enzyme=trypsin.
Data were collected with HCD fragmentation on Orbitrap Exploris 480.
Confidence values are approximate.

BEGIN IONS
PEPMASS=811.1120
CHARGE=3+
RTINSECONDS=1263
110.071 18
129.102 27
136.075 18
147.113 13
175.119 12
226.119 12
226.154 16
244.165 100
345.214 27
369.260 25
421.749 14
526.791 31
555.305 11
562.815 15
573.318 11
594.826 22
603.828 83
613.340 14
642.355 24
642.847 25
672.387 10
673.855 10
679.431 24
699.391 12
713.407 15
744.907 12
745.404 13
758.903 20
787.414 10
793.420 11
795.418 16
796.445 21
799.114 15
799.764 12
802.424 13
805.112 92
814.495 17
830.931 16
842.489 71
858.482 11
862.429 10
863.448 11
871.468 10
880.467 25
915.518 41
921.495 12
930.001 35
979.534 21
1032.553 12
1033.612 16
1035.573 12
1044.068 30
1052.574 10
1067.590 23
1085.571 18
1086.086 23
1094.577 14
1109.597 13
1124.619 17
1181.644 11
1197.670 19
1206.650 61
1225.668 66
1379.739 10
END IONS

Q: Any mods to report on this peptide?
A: None to report.

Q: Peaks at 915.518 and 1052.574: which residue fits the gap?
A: The distance between the peaks is 137.056, which fits the residue mass of histidine (H), 137.059.

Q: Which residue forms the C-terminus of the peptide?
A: K, lysine.

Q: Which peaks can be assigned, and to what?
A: {"y2+": 244.165, "precursor-H2O+++": 805.112, "y12++": 603.828, "b7+": 842.489, "b11+": 1225.668, "y12+": 1206.650, "y9+": 915.518, "b18++": 930.001, "y10++": 526.791, "b20++": 1044.068, "y1-H2O+": 129.102, "y3+": 345.214, "b17++": 880.467, "b3+": 369.260, "b6+": 679.431, "b9+": 1067.590, "y12-H2O++": 594.826, "b19++": 979.534, "b14++": 758.903, "a11+": 1197.670, "b21-H2O++": 1085.571, "imm(Y)": 136.075, "imm(H)": 110.071, "a7+": 814.495, "b10+": 1124.619, "y16++": 795.418, "b16++": 830.931, "y2-H2O+": 226.154, "b10++": 562.815, "b11++": 613.340, "b7++": 421.749, "b21++": 1094.577, "y1+": 147.113, "y11+": 1109.597, "b18-NH3++": 921.495, "internal PQ": 226.119, "y11++": 555.305, "y5+": 573.318, "y10+": 1052.574, "b17-H2O++": 871.468, "y14-H2O++": 673.855, "b15++": 787.414, "b13+": 1379.739, "y6+": 672.387}

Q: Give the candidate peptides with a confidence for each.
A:
1) VLRPVNYPQGTPGHGSVVVETPK (99%)

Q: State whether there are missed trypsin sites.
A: No missed sites.

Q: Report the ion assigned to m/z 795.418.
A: m/z 795.418 is assigned as y16++, that is, the last 16 residues (PQGTPGHGSVVVETPK), charge 2+.